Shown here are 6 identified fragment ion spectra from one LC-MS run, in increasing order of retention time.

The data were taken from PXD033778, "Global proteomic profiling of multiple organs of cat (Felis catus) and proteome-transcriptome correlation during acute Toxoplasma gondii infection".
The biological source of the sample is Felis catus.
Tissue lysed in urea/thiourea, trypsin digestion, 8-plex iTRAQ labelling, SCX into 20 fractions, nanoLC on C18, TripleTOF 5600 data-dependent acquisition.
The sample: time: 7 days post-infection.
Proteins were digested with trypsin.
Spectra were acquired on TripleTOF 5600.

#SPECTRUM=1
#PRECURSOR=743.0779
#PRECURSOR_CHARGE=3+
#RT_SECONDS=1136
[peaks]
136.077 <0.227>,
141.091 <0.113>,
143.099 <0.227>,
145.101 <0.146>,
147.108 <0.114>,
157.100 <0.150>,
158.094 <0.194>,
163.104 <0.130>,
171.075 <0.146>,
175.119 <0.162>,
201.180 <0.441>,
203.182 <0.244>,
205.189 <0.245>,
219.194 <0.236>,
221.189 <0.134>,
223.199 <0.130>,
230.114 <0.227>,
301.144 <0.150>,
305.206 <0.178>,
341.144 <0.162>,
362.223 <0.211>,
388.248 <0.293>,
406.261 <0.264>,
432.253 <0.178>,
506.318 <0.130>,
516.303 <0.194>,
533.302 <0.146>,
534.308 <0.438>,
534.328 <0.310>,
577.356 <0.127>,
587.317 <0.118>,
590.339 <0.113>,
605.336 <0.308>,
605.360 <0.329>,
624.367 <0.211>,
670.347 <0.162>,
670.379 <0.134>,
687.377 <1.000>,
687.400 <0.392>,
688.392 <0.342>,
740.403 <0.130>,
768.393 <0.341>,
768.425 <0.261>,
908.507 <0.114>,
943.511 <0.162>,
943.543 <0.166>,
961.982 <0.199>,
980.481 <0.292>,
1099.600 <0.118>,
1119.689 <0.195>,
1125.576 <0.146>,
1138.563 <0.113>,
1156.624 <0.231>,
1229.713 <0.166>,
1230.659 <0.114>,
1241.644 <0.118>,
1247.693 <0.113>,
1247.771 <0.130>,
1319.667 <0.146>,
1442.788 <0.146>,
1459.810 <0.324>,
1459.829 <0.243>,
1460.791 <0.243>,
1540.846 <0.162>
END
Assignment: (+304.21)-TQAYPDQK(+304.21)PGTSGLR [0.99]
Mods: an iTRAQ 8-plex tag on the N-terminus and an iTRAQ 8-plex tag on K8
Error: -4.5 ppm
Intensity explained: 39%
Backbone bonds with an ion: 10 of 14
Protein: Phosphoglucomutase-1 (PGM1, A0ABI7YCI6)
Protein positions: 9-23
Protein's organism: Felis catus
Order taken from the database: P5-D6, P9-G10, S12-L14
Fragment matches: y_1+ (175.12) | y_4+ (432.25) | y_5+ (533.30) | y_7+ (687.38) | y_8+ (1119.69) | y_9++ (624.37) | y_11+ (1459.81) | b_1+ (406.26) | b_2+ (534.33) | b_3+ (605.36) | b_4+ (768.43) | b_6+ (980.48) | b_8+ (1540.85) | y_1-NH3+ (158.09) | y_7-NH3+ (670.35) | y_9-H2O+ (1229.71) | y_11-NH3+ (1442.79) | b_2-H2O+ (516.30) | a_2+ (506.32) | a_3+ (577.36) | internal PDQ (341.14) | imm(Y) (136.08)

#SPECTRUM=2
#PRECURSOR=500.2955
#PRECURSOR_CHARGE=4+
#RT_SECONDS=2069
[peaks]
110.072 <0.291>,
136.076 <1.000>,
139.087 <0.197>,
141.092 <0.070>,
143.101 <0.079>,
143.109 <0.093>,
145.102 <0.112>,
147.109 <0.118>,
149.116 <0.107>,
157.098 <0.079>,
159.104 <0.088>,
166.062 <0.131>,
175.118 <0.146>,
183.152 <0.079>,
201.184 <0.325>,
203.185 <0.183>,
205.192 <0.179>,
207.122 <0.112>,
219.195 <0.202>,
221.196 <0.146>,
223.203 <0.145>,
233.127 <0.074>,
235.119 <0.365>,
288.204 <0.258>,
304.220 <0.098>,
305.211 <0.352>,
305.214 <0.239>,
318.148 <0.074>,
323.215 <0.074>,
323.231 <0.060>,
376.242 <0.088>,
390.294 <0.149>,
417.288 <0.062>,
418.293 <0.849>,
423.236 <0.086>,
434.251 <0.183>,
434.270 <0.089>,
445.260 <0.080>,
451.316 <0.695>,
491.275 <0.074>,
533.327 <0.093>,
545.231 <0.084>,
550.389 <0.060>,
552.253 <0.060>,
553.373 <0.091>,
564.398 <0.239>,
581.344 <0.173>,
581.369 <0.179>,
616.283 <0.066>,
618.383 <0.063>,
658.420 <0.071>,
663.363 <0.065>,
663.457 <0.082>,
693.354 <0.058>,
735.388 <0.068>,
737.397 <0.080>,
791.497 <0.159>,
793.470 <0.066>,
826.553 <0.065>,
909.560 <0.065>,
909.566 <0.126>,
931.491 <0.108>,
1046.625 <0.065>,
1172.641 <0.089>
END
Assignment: (+304.21)-IYPLPHM(+15.99)YVIK(+304.21) [0.99]
Mods: an iTRAQ 8-plex tag on the N-terminus, oxidation on M7 and an iTRAQ 8-plex tag on K11
Error: -5.2 ppm
Intensity explained: 42%
Backbone bonds with an ion: 6 of 10
Protein: Succinate dehydrogenase [ubiquinone] iron-sulfur subunit, mitochondrial (SDHB, A0ABI7ZAK4)
Protein positions: 128-138
Protein's organism: Felis catus
Order taken from the database: P3-L4, P5-M7, Y8-V9
Fragment matches: y_1+ (451.32) | y_2+ (564.40) | b_1+ (418.29) | b_2+ (581.37) | b_4+ (791.50) | b_7+ (1172.64) | y_5-CH4SO+ (909.57) | y_6-CH4SO+ (1046.63) | a_1+ (390.29) | a_2+ (553.37) | imm(H) (110.07) | imm(Y) (136.08) | intact tag (305.21)

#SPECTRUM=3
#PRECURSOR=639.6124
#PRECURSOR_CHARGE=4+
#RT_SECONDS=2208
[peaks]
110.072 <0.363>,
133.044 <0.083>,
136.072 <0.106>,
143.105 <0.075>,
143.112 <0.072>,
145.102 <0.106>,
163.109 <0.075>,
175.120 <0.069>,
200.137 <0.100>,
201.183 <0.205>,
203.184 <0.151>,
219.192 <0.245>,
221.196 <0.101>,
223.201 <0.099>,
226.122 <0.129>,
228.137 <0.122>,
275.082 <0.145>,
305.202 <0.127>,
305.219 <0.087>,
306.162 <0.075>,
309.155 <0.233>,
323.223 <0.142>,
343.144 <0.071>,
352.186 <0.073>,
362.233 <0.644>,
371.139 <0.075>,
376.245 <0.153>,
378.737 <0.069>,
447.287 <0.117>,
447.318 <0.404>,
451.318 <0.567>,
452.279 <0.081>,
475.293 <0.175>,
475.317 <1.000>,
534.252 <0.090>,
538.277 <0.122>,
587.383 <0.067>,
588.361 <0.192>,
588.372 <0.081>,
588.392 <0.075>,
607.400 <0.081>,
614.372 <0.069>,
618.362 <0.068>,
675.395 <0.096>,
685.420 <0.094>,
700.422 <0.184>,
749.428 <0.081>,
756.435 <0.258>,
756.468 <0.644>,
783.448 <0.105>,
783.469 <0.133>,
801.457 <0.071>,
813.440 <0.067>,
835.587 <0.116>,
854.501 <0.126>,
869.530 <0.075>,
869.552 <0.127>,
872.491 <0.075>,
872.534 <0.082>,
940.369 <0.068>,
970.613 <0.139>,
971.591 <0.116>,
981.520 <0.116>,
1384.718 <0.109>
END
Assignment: (+304.21)-GLPQTAVC(+57.02)NLNITLPAHK(+304.21) [0.90]
Mods: an iTRAQ 8-plex tag on the N-terminus, carbamidomethylation on C8 and an iTRAQ 8-plex tag on K18
Error: -12.1 ppm
Intensity explained: 49%
Backbone bonds with an ion: 9 of 17
Protein: Ankyrin 3 (ANK3, A0ABI7YPN3)
Protein positions: 1433-1450
Protein's organism: Felis catus
Order taken from the database: P3-Q4, T5-V7, C8-I12, P15-A16
Fragment matches: y_1+ (451.32) | y_2+ (588.37) | y_4+ (756.47) | y_4++ (378.74) | y_5+ (869.55) | y_6+ (970.61) | b_1+ (362.23) | b_2+ (475.32) | b_4+ (700.42) | b_7+ (971.59) | b_5-H2O+ (783.47) | b_6-H2O+ (854.50) | a_2+ (447.32) | internal NL (228.14) | internal C(+57.02)N (275.08) | imm(H) (110.07) | imm(C(cam)) (133.04)

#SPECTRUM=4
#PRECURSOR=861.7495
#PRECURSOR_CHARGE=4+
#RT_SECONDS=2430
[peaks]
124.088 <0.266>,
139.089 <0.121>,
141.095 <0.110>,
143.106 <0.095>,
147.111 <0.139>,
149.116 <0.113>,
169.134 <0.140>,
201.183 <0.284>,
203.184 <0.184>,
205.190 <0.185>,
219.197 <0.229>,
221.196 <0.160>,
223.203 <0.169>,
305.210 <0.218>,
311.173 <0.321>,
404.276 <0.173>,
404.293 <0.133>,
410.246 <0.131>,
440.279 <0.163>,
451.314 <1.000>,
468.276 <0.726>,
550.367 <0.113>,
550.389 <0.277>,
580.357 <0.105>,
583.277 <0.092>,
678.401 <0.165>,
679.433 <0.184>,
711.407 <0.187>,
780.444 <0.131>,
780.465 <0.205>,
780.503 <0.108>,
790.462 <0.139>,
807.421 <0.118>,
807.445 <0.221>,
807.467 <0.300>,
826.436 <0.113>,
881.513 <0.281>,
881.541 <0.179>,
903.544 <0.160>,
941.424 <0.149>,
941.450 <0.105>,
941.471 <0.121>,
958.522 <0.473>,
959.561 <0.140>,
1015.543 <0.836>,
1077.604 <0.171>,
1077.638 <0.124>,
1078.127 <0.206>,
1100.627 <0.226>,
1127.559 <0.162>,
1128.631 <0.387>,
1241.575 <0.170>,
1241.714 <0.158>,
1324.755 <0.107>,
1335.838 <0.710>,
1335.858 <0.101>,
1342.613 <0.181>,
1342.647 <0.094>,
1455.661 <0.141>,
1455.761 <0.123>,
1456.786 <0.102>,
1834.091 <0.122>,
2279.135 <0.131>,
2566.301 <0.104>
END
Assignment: (+304.21)-VETGVLK(+304.21)PGM(+15.99)VVTFAPVNVTTEVK(+304.21) [0.90]
Mods: an iTRAQ 8-plex tag on the N-terminus, an iTRAQ 8-plex tag on K7, oxidation on M10 and an iTRAQ 8-plex tag on K24
Error: -5.5 ppm
Intensity explained: 30%
Backbone bonds with an ion: 10 of 23
Protein: Elongation factor 1-alpha 1 (EEF1A1, Q66RN5)
Protein positions: 267-290
Protein's organism: Felis catus
Order taken from the database: E2-V5, P8-A15, P16-V19
Fragment matches: y_1+ (451.31) | y_2+ (550.39) | y_3+ (679.43) | y_4+ (780.47) | y_5+ (881.51) | b_1+ (404.28) | b_5+ (790.46) | b_6+ (903.54) | b_7+ (1335.84) | b_15++ (1077.64) | y_7-NH3+ (1077.60) | b_13-H2O++ (959.56) | internal PVN (311.17) | intact tag (305.21)

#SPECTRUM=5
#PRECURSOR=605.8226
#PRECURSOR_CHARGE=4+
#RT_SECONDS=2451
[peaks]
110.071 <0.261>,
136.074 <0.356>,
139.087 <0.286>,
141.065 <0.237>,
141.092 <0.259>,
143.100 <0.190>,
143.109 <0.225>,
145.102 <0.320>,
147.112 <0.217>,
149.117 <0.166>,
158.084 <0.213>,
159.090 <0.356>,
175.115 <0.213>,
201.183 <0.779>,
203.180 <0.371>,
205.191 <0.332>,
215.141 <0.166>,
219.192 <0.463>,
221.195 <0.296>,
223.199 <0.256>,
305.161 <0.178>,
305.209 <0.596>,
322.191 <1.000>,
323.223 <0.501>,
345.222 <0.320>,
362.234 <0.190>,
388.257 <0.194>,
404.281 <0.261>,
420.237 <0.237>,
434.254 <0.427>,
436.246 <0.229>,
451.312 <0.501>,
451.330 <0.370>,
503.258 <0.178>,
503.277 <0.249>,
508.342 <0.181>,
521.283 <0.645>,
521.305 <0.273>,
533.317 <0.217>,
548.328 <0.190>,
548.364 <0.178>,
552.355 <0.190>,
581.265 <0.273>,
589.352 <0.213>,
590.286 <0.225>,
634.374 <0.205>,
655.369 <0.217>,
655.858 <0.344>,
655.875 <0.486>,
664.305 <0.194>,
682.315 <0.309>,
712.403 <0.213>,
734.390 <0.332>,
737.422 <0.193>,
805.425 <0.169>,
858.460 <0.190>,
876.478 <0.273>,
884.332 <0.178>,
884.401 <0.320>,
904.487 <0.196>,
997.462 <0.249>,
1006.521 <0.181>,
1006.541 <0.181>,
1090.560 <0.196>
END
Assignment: (+304.21)-TDLEK(+304.21)DIISDTSGDFR [0.90]
Mods: an iTRAQ 8-plex tag on the N-terminus and an iTRAQ 8-plex tag on K5
Error: -3.3 ppm
Intensity explained: 23%
Backbone bonds with an ion: 7 of 15
Protein: Annexin (ANXA2, A0ABI8A2I2)
Protein positions: 181-196
Protein's organism: Felis catus
Order taken from the database: T1-D2, E4-D6, I8-D10, S12-D14, F15-R16
Fragment matches: y_2+ (322.19) | y_5+ (581.27) | y_6+ (682.32) | y_9+ (997.46) | b_2+ (521.28) | b_3+ (634.37) | b_6++ (655.88) | b_7++ (712.40) | y_2-NH3+ (305.16) | y_6-H2O+ (664.31) | b_2-H2O+ (503.28) | b_5-H2O++ (589.35)

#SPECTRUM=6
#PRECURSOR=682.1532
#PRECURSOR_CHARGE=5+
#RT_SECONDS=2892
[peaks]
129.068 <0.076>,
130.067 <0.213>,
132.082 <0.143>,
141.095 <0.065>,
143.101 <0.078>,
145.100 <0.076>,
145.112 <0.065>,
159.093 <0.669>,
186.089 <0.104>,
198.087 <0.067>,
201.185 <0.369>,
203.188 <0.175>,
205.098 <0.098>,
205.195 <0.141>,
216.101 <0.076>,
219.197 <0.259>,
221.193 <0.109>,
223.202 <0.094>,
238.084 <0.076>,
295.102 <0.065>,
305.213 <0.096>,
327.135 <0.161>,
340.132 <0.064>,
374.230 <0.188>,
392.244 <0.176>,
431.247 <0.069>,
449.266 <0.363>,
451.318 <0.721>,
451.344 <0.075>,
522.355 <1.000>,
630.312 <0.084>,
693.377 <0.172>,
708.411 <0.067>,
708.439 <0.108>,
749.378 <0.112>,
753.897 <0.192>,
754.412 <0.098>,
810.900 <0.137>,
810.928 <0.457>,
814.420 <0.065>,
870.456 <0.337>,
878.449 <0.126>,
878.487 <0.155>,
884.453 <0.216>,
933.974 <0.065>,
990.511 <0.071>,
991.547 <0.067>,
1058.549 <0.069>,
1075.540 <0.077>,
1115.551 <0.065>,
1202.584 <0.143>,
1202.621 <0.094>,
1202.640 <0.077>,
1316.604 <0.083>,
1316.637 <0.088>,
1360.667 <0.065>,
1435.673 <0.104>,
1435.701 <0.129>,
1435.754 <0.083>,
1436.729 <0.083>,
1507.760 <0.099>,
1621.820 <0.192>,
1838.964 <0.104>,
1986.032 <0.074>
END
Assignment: (+304.21)-SGPFGQIFRPDNFVFGQSGAGNNWAK(+304.21) [0.90]
Mods: an iTRAQ 8-plex tag on the N-terminus and an iTRAQ 8-plex tag on K26
Error: -5.0 ppm
Intensity explained: 46%
Backbone bonds with an ion: 10 of 25
Order taken from the database: P3-F4, G5-I7, F8-D11, V14-N23
Fragment matches: y_1+ (451.32) | y_2+ (522.36) | y_3+ (708.44) | b_1+ (392.24) | b_2+ (449.27) | b_4+ (693.38) | b_7+ (991.55) | b_11++ (753.90) | b_12++ (810.93) | b_13++ (884.45) | y_13-H2O+ (1621.82) | internal GQ (186.09) | internal FG (205.10) | imm(W) (159.09) | intact tag (305.21)